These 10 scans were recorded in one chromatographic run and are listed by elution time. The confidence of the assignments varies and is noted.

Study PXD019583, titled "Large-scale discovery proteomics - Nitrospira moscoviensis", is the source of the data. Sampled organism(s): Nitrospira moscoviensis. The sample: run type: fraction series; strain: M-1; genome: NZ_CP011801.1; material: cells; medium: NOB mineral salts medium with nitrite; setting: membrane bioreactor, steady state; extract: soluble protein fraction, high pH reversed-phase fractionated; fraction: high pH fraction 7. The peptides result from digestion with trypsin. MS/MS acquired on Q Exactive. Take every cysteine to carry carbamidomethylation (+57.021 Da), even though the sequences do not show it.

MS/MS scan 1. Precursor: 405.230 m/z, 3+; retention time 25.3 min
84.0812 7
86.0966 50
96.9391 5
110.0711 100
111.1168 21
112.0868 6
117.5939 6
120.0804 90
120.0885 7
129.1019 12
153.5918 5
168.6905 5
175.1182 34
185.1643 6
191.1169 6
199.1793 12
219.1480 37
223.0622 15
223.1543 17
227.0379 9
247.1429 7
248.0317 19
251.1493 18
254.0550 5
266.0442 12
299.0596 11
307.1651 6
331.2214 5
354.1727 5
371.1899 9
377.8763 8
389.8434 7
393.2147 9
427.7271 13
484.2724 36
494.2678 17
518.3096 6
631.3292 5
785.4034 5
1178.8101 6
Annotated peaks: 86.0966 imm. L/I; 110.0711 imm. H; 112.0868 imm. R-NH3; 120.0804 imm. F; 175.1182 y1; 219.1480 a2; 247.1429 b2; 331.2214 y2; 371.1899 y6++; 427.7271 y7++; 484.2724 y8++
Potential peptides:
  FVILGHSERR 0.99
Modified residues: none; Calculated mass: 1212.6727 Da

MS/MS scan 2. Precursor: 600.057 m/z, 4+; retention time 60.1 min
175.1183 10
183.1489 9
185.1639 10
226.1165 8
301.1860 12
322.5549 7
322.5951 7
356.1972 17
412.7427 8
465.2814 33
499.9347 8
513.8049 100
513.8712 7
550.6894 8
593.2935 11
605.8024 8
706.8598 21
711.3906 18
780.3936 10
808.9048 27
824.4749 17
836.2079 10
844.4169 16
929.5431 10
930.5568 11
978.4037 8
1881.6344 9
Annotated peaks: 175.1183 y1; 356.1972 b3; 412.7427 y7++; 711.3906 y6; 824.4749 y7
Potential peptides:
  AQRPSTCNAMETLLIHQSIAR 0.60

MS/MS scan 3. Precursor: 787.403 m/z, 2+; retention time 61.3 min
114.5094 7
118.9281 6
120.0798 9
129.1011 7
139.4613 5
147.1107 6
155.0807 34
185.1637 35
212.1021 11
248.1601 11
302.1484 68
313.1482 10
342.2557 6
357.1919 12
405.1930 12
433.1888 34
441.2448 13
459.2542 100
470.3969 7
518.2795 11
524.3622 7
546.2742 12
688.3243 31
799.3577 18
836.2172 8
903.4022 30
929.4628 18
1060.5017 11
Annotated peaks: 120.0798 imm. F; 129.1011 y1-H2O; 147.1107 y1; 155.0807 PG internal; 185.1637 a2; 212.1021 PN internal; 248.1601 y2; 302.1484 PGF internal; 313.1482 PNT internal; 433.1888 PGFM internal; 441.2448 y4-H2O; 459.2542 y4; 546.2742 PGFMI internal; 688.3243 y7; 799.3577 y8-NH3; 929.4628 y9; 1060.5017 y10
Potential peptides:
  VIPGFMIQGGDPNTK 0.90
Modified residues: none; Calculated mass: 1572.7970 Da

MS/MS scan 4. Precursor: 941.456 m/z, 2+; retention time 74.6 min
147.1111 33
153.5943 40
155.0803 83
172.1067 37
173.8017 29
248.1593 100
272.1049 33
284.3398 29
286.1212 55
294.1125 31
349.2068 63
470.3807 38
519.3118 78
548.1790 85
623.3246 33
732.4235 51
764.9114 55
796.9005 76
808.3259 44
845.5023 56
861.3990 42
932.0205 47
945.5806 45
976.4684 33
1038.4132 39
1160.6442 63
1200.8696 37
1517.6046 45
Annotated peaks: 147.1111 y1; 248.1593 y2; 272.1049 b3-H2O; 286.1212 MPG internal; 349.2068 y3; 519.3118 y5; 548.1790 PGMM[+15.9949]D internal; 732.4235 y7; 796.9005 y15++; 845.5023 y8; 1160.6442 y11
Potential peptides:
  ASMPGMM[+15.9949]DTVLNVGLTTK 0.60
  ASMPGM[+15.9949]MDTVLNVGLTTK 0.30

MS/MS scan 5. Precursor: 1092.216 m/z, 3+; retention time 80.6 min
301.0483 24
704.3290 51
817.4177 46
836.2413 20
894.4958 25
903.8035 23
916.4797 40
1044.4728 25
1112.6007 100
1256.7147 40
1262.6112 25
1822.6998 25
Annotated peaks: 704.3290 y7; 817.4177 y8; 916.4797 y9; 1112.6007 y11
Potential peptides:
  GKVIGIDLGTTNSCVAIM[+15.9949]SGGDPVVIANAEGSR 0.60

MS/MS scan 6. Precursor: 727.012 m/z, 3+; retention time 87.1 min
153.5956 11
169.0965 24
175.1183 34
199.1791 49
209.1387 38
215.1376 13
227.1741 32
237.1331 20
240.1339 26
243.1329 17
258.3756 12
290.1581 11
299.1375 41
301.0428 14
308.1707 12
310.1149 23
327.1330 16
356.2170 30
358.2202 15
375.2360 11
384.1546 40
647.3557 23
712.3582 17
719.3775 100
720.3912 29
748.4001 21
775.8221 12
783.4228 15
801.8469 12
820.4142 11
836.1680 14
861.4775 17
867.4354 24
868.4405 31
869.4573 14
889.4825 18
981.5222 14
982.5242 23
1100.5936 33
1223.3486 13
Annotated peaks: 175.1183 y1; 299.1375 a2; 327.1330 b2; 384.1546 b3; 719.3775 y6; 889.4825 y8
Potential peptides:
  YYGFPGGSINSM[+15.9949]GLPNLGYR 0.90
Modified residues: oxidation on M12; Calculated mass: 2178.0204 Da

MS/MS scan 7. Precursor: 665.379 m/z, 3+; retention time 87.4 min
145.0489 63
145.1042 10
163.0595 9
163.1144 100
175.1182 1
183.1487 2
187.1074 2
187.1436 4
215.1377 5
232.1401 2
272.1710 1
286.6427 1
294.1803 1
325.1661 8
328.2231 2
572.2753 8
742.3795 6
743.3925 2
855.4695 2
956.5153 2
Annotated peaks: 175.1182 y1; 187.1436 a2; 215.1377 b2; 232.1401 y2; 286.6427 y5++; 328.2231 b3; 572.2753 y5; 742.3795 y7; 855.4695 y8; 956.5153 y9
Potential peptides:
  TLIIATGASPITLGLPNEGR 0.90
Modified residues: none; Calculated mass: 1993.1208 Da

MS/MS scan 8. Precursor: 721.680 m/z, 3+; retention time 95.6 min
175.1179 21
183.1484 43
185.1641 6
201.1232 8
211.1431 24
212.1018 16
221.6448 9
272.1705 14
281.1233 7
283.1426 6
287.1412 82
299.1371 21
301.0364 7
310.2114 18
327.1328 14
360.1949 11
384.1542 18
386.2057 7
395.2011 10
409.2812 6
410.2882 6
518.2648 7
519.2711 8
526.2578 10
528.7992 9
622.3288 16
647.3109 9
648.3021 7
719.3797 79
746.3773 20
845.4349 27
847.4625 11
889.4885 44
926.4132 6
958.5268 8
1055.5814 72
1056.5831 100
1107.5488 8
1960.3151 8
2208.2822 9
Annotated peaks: 175.1179 y1; 212.1018 PGG internal; 299.1371 a2; 327.1328 b2; 360.1949 y6++; 384.1542 b3; 395.2011 y3; 526.2578 PGGSIN internal; 622.3288 y5; 719.3797 y6; 889.4885 y8; 1107.5488 y10
Potential peptides:
  YYGFPGGSINSMGLPNLGYR 0.90
Modified residues: none; Calculated mass: 2162.0255 Da

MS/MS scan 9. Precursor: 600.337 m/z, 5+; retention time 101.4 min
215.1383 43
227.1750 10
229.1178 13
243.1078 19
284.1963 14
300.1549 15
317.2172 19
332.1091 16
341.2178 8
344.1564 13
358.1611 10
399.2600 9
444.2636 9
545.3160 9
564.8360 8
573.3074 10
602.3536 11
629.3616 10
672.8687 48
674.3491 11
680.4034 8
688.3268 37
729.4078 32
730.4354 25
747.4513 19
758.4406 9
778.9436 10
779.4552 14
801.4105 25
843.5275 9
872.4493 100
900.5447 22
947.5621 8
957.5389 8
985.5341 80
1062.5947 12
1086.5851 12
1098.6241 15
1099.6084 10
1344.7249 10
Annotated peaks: 215.1383 LT internal; 227.1750 IL internal; 229.1178 DI internal; 243.1078 GGQ internal; 284.1963 LGI internal; 300.1549 DIA internal; 332.1091 SED internal; 341.2178 QVI internal; 344.1564 TGGQ internal; 358.1611 LED internal; 399.2600 AILT internal; 444.2636 b4; 564.8360 y10++; 573.3074 b5; 602.3536 y5; 629.3616 y11++; 672.8687 y12++; 688.3268 b6; 729.4078 y13++; 730.4354 y6; 778.9436 y14++; 801.4105 b7; 843.5275 y7; 872.4493 b8; 900.5447 y8; 957.5389 a9; 985.5341 b9; 1098.6241 b10; 1344.7249 y12
Potential peptides:
  KAMLEDIAILTGGQVISEDLGIKLENVK 0.99
Modified residues: none; Calculated mass: 2996.6468 Da

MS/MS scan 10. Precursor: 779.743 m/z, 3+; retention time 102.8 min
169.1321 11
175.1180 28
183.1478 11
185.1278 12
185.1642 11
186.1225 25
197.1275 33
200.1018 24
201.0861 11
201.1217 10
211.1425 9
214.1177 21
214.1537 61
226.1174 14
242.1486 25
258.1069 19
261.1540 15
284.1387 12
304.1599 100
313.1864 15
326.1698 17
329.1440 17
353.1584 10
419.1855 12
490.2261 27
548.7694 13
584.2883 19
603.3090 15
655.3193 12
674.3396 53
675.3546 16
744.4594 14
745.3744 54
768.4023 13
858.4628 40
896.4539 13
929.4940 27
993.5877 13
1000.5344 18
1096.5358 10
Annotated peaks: 175.1180 y1; 183.1478 IP-CO internal; 185.1278 AL internal; 186.1225 VN-CO internal; 200.1018 AQ internal; 201.0861 EA internal; 211.1425 IP internal; 214.1177 VN internal; 214.1537 a2; 242.1486 b2; 258.1069 QE internal; 284.1387 PW internal; 304.1599 y2; 313.1864 LAQ internal; 329.1440 AQE internal; 419.1855 y3; 490.2261 y4; 603.3090 y5; 655.3193 PWSVNA internal; 674.3396 y6; 745.3744 y7; 858.4628 y8; 896.4539 b8; 929.4940 y9; 1000.5344 y10
Potential peptides:
  QIPWSVNALAQEAALAALADER 0.99
Modified residues: none; Calculated mass: 2336.2125 Da